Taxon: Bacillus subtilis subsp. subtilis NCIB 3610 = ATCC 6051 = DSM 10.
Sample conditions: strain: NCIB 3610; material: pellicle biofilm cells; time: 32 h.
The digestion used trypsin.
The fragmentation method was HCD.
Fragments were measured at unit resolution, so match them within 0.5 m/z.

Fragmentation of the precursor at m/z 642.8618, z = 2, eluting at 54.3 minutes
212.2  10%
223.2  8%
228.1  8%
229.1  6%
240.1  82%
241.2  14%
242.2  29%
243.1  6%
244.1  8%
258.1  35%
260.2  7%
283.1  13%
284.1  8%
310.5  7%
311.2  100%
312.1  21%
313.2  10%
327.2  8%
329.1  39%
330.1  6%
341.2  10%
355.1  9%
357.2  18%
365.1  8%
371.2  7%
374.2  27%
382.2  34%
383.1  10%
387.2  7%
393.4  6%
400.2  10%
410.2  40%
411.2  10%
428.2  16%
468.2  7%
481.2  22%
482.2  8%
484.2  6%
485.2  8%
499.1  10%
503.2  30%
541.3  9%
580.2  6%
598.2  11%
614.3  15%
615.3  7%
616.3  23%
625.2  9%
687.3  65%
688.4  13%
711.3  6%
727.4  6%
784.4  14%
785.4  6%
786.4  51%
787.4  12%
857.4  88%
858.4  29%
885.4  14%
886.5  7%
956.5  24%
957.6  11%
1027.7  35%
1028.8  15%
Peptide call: EQAVAVAIENLK (prob. 0.99)
Elemental formula: C56H97N15O19 | Theoretical neutral mass: 1283.7085 Da | Precursor error: +0.4 ppm | Bond coverage: 9 of 11 | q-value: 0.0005
Matched peaks: 240.1: b2-H2O | 242.2: y2-H2O | 258.1: b2 | 260.2: y2 | 329.1: b3 | 357.2: y3-NH3 | 374.2: y3 | 400.2: a4 | 410.2: b4-H2O | 428.2: b4 | 481.2: b5-H2O | 485.2: y4-H2O | 499.1: b5 | 503.2: y4 | 580.2: b6-H2O | 598.2: b6 | 616.3: y5 | 687.3: y6 | 688.4: y6 M+1 | 786.4: y7 | 787.4: y7 M+1 | 857.4: y8 | 858.4: y8 M+1 | 956.5: y9 | 957.6: y9 M+1 | 1027.7: y10 | 1028.8: y10 M+1